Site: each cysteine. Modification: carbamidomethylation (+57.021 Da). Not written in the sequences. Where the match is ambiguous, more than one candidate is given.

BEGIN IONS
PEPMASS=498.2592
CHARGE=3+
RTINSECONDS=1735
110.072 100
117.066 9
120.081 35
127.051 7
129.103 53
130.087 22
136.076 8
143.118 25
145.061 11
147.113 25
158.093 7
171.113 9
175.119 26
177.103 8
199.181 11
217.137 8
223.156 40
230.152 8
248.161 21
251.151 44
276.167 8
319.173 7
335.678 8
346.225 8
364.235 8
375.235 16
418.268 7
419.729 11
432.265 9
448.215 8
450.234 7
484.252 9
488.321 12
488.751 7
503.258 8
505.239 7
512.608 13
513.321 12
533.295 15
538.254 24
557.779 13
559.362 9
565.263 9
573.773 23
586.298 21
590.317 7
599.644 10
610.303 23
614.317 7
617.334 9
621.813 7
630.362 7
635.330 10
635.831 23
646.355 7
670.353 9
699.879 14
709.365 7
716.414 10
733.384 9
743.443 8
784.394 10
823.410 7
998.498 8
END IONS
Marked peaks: imm(H) (110.07); y1-H2O (129.10); b2 (251.15); a2 (223.16); int AV-CO (143.12); y1 (147.11); b9^2+ (538.25); b5 (610.30); b10^2+ (573.77); y1-NH3 (130.09); y2 (248.16); y5 (533.30); y7 (784.39); int AV (171.11); y6 (670.35); y6^2+ (335.68); b3-H2O (346.23); b3 (364.24); y9 (998.50); y2-H2O (230.15); y4 (418.27); b6 (709.37); b7 (823.41); y11^2+ (621.81)
Peptide: HLLMDVNHDAVTK
How sure: almost certain, 99%
Mods: none
Molecular formula: C64H105N19O20S
Precursor error: +3.6 ppm
Intensity explained: 54%
Cleavages seen: 11 of 12
Precursor neutral mass: 1491.756 Da

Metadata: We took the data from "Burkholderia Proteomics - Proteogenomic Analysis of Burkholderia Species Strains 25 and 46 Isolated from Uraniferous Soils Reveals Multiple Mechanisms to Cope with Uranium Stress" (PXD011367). Source species: Burkholderia sp. H5.7(2011). Sample conditions: strain: SRS-46; genome: SAMN08567954; material: cells; treatment: untreated (no uranium); dose: 0 µM uranium; time: 1 day; medium: 4 M medium with 0.04% yeast extract. The peptides come from proteins digested with trypsin. MS instrument: Q Exactive.